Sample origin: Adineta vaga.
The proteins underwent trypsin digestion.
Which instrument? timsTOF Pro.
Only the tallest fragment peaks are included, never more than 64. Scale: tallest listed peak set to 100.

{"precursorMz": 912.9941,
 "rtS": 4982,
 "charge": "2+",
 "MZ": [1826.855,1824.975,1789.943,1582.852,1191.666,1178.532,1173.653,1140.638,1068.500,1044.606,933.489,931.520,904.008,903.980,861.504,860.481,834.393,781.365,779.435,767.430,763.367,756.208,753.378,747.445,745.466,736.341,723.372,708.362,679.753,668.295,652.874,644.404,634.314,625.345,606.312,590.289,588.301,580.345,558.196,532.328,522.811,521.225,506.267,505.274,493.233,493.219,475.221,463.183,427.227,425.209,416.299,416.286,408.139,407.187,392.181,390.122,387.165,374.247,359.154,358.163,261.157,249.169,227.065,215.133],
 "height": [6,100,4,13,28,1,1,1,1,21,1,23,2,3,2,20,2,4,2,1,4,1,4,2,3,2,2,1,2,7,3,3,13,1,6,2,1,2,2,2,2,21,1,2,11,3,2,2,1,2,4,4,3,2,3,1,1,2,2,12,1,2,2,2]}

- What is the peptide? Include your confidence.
  #1 IEDYIFLADTIDKLR	99%

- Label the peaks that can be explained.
  precursor at 1824.98, y10 at 1191.67, y8 at 931.52, b4 at 521.23, y9 at 1044.61, y7 at 860.48, y13 at 1582.85, b5 at 634.31, b3 at 358.16, a4 at 493.23, a5 at 606.31, a6 at 753.38, b6 at 781.37, y3 at 416.30, b6-H2O at 763.37, y11(2+) at 652.87, y5 at 644.40, y6 at 745.47, int. EDY at 408.14, precursor-H2O(2+) at 903.98, int. DYI at 392.18, y9(2+) at 522.81, int. IFL at 374.25, y10-H2O at 1173.65

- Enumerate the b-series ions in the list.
  b3, b4, b5 and b6.

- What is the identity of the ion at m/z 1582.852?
  m/z 1582.852 represents y13, namely the last 13 residues (DYIFLADTIDKLR), charge 1+.

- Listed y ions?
  y3, y5, y6, y7, y8, y9, y10, y11 and y13.